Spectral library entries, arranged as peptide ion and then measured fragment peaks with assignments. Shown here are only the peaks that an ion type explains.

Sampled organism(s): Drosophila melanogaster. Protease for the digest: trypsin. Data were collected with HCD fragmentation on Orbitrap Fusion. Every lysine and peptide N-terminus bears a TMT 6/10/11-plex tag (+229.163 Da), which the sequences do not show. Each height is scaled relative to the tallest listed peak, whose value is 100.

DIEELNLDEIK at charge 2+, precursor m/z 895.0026
230.169 100 cleaved tag
345.196 81 b1
376.274 73 y1
430.285 24 a2
458.280 29 b2
489.358 37 y2
559.327 11 a3
587.322 53 b3
600.390 14 y3-H2O
618.400 63 y3
688.369 22 a4
716.364 85 b4
733.427 29 y4
801.453 13 a5
829.448 42 b5
846.511 18 y5
885.996 13 p-H2O++
886.492 19 p-NH3++
915.496 8 a6
943.489 47 b6
960.553 27 y6
1056.573 15 b7
1073.639 18 y7
1171.600 46 b8
1202.677 10 y8
1300.643 27 b9
1331.724 9 y9
1413.724 10 b10
1444.805 8 y10
Estimated confidence: 0.99